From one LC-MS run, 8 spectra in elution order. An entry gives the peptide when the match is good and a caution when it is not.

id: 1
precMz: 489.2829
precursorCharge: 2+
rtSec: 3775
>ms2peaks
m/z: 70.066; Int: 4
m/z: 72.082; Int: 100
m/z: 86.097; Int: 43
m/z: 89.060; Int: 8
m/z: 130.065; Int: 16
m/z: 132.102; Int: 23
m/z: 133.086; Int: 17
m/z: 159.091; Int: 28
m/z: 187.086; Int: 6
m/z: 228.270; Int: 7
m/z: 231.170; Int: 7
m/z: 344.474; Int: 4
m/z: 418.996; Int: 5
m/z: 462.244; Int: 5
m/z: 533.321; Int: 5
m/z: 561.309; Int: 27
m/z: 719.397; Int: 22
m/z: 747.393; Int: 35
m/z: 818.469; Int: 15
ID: RGFTVWVL, probability 98%
From protein: Lysophospholipase L2 (CCNA_01808, A0A0H3C897) | Location: 100-107 | Taxon: Caulobacter vibrioides | Measured neutral mass: 976.551 Da | Peptide ends: one end was not made by the enzyme
Peak annotations: imm V (72.082) | imm L/I (86.097) | y(1) (132.102) | imm W (159.091) | y(2) (231.170) | b(4) (462.244) | a(5) (533.321) | b(5) (561.309) | a(6) (719.397) | b(6) (747.393)

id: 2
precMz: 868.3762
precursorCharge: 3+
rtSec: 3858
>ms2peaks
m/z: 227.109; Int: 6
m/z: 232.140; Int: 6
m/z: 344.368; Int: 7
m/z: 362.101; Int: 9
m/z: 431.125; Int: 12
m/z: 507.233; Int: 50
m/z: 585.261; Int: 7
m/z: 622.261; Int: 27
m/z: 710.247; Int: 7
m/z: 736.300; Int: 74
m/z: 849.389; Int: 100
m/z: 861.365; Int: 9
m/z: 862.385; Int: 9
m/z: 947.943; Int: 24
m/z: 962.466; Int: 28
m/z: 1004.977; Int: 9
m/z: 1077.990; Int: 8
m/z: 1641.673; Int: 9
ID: DDMSFNPTRDDFEALLNDSMGGR, probability 90%
From protein: 30S ribosomal protein S1 (CCNA_03702, A0A0H3CCW5) | Location: 3-25 | Taxon: Caulobacter vibrioides | Measured neutral mass: 2602.107 Da | Peptide ends: one end was not made by the enzyme
Peak annotations: y(2) (232.140) | b(3) (362.101) | b(4)-18 (431.125) | y(5) (507.233) | int. PTRDD (585.261) | y(6) (622.261) | b(6) (710.247) | y(7) (736.300) | y(8) (849.389) | parent-18(3+) (862.385) | y(9) (962.466) | y(19)(2+) (1077.990) | b(14) (1641.673)

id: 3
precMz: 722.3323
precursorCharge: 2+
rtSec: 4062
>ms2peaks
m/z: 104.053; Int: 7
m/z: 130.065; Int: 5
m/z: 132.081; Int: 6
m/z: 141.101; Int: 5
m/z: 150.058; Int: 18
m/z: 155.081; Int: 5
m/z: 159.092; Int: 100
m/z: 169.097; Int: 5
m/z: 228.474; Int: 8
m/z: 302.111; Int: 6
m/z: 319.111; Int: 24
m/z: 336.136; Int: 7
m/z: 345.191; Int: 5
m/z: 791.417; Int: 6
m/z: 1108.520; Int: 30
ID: APGFPHLAAMDWM, probability 85%
From protein: NADH-quinone oxidoreductase subunit D (nuoD, Q9A6X4) | Location: 361-373 | Taxon: Caulobacter vibrioides | Measured neutral mass: 1442.650 Da | Peptide ends: one end was not made by the enzyme
Peak annotations: imm M (104.053) | a(2) (141.101) | y(1) (150.058) | int. PG (155.081) | imm W (159.092) | b(2) (169.097) | int. DW (302.111) | y(2) (336.136) | b(8) (791.417) | b(11) (1108.520)

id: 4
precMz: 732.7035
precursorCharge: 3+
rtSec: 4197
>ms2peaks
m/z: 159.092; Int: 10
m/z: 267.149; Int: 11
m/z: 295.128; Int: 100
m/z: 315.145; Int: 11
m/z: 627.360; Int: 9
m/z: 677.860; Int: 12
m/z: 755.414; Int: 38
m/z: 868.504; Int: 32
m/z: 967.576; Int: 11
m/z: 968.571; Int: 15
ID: KIAQWQLVDSNAEALSFFE, probability 90%
From protein: Soluble lytic murein transglycosylase SdpA (sdpA, A0A0H3C7P1) | Location: 88-106 | Taxon: Caulobacter vibrioides | Measured neutral mass: 2195.089 Da | Peptide ends: one end was not made by the enzyme
Peak annotations: imm W (159.092) | y(2) (295.128) | int. QW (315.145) | b(5) (627.360) | b(12)(2+) (677.860) | b(6) (755.414) | b(7) (868.504) | b(8) (967.576)

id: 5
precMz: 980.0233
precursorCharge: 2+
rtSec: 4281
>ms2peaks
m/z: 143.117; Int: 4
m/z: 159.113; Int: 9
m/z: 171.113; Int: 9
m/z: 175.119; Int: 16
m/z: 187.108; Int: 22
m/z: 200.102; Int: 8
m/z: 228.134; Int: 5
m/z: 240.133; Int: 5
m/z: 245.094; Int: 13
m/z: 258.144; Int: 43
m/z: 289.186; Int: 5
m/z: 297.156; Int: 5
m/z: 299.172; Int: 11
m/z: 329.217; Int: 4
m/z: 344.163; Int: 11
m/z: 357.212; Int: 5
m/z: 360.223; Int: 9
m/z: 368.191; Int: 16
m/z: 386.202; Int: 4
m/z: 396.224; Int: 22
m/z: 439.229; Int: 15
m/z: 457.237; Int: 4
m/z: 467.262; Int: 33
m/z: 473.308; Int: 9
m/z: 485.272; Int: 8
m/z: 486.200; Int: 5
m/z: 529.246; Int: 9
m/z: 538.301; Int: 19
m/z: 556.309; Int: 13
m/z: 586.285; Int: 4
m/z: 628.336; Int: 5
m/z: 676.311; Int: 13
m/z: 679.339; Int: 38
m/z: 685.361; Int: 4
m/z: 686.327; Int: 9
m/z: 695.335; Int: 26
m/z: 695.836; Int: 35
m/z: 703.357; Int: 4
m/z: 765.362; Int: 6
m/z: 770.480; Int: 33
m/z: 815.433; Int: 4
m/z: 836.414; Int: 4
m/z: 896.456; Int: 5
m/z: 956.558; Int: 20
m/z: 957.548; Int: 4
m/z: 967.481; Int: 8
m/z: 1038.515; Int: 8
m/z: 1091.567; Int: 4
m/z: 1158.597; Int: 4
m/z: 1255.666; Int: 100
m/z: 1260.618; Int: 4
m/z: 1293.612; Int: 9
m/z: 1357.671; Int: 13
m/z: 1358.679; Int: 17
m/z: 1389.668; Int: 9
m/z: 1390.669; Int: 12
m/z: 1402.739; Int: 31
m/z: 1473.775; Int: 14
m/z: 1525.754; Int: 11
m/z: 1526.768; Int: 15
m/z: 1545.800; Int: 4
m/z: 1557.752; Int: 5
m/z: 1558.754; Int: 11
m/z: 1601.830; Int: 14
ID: SVAVGAAFPSDWPSLLAAAK with an M+1 precursor, probability 99%
From protein: Tetratricopeptide repeat family protein (CCNA_00637, A0A0H3C7F7) | Location: 143-162 | Taxon: Caulobacter vibrioides | Measured neutral mass: 1958.032 Da (M+1 peak)
Peak annotations: int. VA-28 (143.117) | a(2) (159.113) | int. VA (171.113) | b(2) (187.108) | int. GAA (200.102) | int. AVG (228.134) | b(3)-18 (240.133) | b(3) (258.144) | y(3) (289.186) | int. AVGA (299.172) | a(4) (329.217) | b(4) (357.212) | y(4) (360.223) | b(5)-18 (396.224) | b(6)-18 (467.262) | y(5) (473.308) | b(6) (485.272) | int. PSDW (486.200) | b(7)-18 (538.301) | b(7) (556.309) | y(12)(2+) (628.336) | b(8)-18 (685.361) | y(8) (770.480) | y(9) (956.558) | y(12) (1255.666) | y(13) (1402.739) | y(14) (1473.775) | y(16) (1601.830)

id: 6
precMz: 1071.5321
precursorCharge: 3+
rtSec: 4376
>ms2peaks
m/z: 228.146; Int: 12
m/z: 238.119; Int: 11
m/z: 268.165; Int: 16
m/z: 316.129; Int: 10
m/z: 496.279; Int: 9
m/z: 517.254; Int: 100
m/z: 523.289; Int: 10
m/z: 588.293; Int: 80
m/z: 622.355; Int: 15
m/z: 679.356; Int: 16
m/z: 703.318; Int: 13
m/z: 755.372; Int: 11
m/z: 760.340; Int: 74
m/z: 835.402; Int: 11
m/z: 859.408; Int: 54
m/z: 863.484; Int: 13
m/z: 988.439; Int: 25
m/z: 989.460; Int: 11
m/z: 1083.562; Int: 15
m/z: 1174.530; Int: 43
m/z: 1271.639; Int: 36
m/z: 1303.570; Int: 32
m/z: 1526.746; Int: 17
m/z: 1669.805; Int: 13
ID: LAPEPLEIGYGM(ox)PSAPVAVEWEVGDAPNMR with an M+1 precursor, probability 65%; LAPEPLEIGYGMP(ox)SAPVAVEWEVGDAPNMR with an M+1 precursor, probability 20%
These differ only in where the modification sits.
From protein: Alkaline phosphatase (CCNA_01636, A0A0H3C7W8) | Location: 66-95 | Taxon: Caulobacter vibrioides | Measured neutral mass: 3211.574 Da (M+1 peak)
Peak annotations for the first candidate: int. APV (268.165) | int. EW (316.129) | int. PVAVE (496.279) | y(4) (517.254) | int. PSAPVA (523.289) | y(5) (588.293) | y(6) (703.318) | y(7) (760.340) | y(15)(2+) (835.402) | y(8) (859.408) | b(8) (863.484) | b(10) (1083.562) | y(10) (1174.530) | y(11) (1303.570) | y(15) (1669.805)

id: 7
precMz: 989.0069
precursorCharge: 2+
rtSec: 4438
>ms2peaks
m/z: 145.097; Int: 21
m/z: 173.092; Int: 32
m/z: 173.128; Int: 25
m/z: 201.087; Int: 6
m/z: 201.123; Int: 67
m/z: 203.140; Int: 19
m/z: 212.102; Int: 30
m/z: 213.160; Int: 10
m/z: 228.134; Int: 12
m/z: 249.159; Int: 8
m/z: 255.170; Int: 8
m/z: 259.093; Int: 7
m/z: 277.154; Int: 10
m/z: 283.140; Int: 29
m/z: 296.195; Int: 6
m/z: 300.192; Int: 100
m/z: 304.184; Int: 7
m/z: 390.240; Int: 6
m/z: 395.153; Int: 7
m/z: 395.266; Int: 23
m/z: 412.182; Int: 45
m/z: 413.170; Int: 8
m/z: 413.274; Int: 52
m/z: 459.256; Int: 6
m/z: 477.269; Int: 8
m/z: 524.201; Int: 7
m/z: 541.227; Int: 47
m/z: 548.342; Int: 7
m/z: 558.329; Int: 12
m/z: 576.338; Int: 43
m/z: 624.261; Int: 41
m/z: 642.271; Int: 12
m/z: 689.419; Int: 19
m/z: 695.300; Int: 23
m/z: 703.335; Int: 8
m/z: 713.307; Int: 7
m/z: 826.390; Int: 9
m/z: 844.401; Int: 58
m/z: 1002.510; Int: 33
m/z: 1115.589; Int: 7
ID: SLVLYIDDTLPNAEETAL, probability 90%
From protein: Soluble lytic murein transglycosylase SdpA (sdpA, A0A0H3C7P1) | Location: 463-480 | Taxon: Caulobacter vibrioides | Measured neutral mass: 1975.999 Da | Peptide ends: one end was not made by the enzyme
Peak annotations: int. TA-28 (145.097) | int. TA (173.092) | a(2) (173.128) | int. AE (201.087) | b(2) (201.123) | y(2) (203.140) | int. PN (212.102) | int. LV (213.160) | int. LY-28 (249.159) | int. EE (259.093) | int. LY (277.154) | int. PNA (283.140) | b(3) (300.192) | y(3) (304.184) | int. LYI (390.240) | b(4)-18 (395.266) | int. PNAE (412.182) | b(4) (413.274) | int. PNAEE (541.227) | a(5) (548.342) | b(5)-18 (558.329) | b(5) (576.338) | int. PNAEET (642.271) | b(6) (689.419) | y(8)-18 (826.390) | y(8) (844.401) | b(9)-18 (1002.510) | b(10)-18 (1115.589)

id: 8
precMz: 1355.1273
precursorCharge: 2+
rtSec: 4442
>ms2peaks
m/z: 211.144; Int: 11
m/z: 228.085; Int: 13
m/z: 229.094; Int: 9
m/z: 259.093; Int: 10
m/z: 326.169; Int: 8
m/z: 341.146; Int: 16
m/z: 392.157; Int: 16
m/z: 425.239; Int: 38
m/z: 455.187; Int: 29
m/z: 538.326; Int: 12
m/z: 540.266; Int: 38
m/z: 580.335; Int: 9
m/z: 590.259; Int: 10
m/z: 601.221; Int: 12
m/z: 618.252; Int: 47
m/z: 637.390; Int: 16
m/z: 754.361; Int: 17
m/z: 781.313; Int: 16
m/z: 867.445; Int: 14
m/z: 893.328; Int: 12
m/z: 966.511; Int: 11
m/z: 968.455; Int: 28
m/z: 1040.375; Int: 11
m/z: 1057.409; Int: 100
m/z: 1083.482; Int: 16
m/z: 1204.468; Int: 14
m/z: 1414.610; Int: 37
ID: IVDPLVDDVAEEPLFPENNYYEE, probability 90%
From protein: Cell division protein FtsZ (ftsZ, B8H080) | Location: 420-442 | Taxon: Caulobacter vibrioides | Measured neutral mass: 2708.240 Da | Peptide ends: one end was not made by the enzyme
Peak annotations: int. PL (211.144) | int. NN (229.094) | y(2)-18 (259.093) | int. DPL (326.169) | int. PEN (341.146) | int. NNY (392.157) | b(4) (425.239) | int. PENN (455.187) | b(5) (538.326) | int. PLVDD (540.266) | int. PENNY (618.252) | b(6) (637.390) | int. PENNYY (781.313) | b(8) (867.445) | b(9) (966.511) | y(8)-17 (1040.375) | y(8) (1057.409) | y(9) (1204.468) | y(11) (1414.610)

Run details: In terms of species, the sample is from Caulobacter vibrioides. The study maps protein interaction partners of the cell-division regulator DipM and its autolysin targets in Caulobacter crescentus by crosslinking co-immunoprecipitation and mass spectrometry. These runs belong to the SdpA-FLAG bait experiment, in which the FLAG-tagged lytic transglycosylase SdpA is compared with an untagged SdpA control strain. Sample conditions: strain: NA1000 derivative; material: cells; extract: anti-FLAG co-immunoprecipitation after formaldehyde crosslinking. The protease here was trypsin. The measurements used Q Exactive Plus as the mass spectrometer and HCD for fragmentation.